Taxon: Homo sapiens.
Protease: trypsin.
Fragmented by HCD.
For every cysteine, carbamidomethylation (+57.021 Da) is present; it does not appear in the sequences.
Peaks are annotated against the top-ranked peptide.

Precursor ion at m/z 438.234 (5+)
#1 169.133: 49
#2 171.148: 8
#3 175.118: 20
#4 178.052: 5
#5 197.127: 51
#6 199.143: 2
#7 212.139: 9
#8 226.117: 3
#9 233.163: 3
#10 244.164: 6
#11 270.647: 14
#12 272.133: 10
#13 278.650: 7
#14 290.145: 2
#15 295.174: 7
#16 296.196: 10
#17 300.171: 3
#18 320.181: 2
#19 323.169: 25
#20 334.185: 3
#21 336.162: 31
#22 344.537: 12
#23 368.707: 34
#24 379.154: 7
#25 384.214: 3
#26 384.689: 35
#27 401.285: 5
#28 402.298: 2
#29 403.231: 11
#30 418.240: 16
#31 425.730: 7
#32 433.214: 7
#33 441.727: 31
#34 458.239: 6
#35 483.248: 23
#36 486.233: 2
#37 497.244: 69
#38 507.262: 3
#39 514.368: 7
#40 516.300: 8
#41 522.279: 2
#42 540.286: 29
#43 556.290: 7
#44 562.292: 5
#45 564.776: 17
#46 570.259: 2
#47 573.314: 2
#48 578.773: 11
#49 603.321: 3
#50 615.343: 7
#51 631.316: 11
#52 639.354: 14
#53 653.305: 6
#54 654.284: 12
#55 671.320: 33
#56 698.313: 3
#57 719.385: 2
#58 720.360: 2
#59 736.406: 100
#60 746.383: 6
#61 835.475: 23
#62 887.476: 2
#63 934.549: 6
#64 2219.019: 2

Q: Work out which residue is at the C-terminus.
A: Arginine, symbol R.

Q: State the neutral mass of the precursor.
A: 2186.134 Da, from (m/z − 1.00728) × 5.

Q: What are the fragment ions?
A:
169.133	PV-CO internal
171.148	VV-CO internal
175.118	y1
197.127	PV internal
199.143	VV internal
226.117	PQ internal
270.647	y4²⁺
272.133	y2-H2O
278.650	b4²⁺
290.145	y2
296.196	PVV internal
320.181	y5²⁺
323.169	PPQ internal
334.185	PVH internal
336.162	b5²⁺
344.537	y9³⁺
368.707	y6²⁺
384.689	b6²⁺
403.231	y3
418.240	y7²⁺
433.214	b7²⁺
486.233	PPQY internal
497.244	b8²⁺
516.300	y9²⁺
522.279	y4-H2O
540.286	y4
556.290	b4
562.292	PVHLD internal
570.259	b9-NH3²⁺
578.773	b9²⁺
639.354	y5
653.305	b5-H2O
671.320	b5
719.385	y6-NH3
736.406	y6
835.475	y7
934.549	y8

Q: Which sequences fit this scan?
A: DQRRDPPQYPVVPVHLDR - 99%